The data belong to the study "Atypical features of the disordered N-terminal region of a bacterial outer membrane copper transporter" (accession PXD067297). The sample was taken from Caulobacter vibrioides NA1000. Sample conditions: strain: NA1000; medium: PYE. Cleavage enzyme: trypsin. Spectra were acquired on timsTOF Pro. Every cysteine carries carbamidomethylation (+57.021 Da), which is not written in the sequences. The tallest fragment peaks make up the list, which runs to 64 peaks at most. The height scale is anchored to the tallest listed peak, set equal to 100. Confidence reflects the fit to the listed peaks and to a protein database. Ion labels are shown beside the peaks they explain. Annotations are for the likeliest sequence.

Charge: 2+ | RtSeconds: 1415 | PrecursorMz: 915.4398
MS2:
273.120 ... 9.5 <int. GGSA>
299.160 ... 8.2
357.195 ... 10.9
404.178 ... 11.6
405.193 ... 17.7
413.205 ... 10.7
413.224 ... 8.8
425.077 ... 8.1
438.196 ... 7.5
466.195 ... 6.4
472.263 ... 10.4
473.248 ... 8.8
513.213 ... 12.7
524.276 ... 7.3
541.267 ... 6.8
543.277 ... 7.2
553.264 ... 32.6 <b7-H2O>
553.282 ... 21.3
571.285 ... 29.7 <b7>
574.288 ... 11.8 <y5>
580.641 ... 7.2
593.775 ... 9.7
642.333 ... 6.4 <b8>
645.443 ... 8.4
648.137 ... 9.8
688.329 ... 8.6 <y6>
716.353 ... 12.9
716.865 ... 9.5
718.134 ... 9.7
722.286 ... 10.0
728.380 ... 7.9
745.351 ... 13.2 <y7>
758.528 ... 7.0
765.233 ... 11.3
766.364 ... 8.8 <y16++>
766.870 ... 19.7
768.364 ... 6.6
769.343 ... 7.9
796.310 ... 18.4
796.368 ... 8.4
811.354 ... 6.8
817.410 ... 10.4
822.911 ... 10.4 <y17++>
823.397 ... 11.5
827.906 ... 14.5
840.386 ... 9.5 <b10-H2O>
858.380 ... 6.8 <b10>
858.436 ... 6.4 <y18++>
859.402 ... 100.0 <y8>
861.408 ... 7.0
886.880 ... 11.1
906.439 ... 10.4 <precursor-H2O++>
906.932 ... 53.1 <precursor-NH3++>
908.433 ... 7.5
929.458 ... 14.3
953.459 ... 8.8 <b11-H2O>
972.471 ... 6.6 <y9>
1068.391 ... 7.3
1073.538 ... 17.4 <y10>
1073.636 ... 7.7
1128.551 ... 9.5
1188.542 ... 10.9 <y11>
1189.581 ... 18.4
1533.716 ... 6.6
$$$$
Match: NAIGGSAADTINGNAVDNR
Estimated confidence: very high
Modified residues: none; Formula: C72H120N26O30; Source protein: Secreted protease sapA (sapA, A0A0H3C6K3); Protein's organism: Caulobacter vibrioides